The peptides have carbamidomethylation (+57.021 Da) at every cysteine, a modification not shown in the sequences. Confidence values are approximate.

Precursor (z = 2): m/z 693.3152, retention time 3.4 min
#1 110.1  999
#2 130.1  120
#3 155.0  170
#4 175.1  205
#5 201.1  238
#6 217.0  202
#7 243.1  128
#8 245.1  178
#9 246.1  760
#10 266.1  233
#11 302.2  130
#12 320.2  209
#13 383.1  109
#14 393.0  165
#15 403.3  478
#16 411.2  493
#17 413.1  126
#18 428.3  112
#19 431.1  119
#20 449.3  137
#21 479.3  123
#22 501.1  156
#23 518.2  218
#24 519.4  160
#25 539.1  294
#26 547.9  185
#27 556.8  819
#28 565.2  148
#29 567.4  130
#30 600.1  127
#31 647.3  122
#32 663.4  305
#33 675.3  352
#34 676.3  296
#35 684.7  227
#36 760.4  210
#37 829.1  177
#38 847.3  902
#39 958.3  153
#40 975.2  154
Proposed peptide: CIHQSLEDNNR (prob. 99%)
Modified residues: only the fixed ones
Elemental formula: C54H88N20O21S
Theoretical neutral mass: 1384.6154 Da
Cleavages seen: 8 of 10
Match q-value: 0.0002
Residues the ladder does not order: C1-I2
Assignments: 175.1 = y1, 403.3 = y3, 518.2 = y4, 647.3 = y5, 760.4 = y6, 847.3 = y7, 556.8 = y9++, 411.2 = b3, 539.1 = b4, 501.1 = y4-NH3, 479.3 = y8-H2O++, 547.9 = y9-H2O++, 246.1 = a2, 383.1 = a3, 110.1 = imm H

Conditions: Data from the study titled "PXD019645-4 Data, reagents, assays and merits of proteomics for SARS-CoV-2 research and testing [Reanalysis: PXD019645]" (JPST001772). The digest was prepared with trypsin. Data acquired on Orbitrap Fusion Lumos. Fragment tolerance: 0.5 m/z.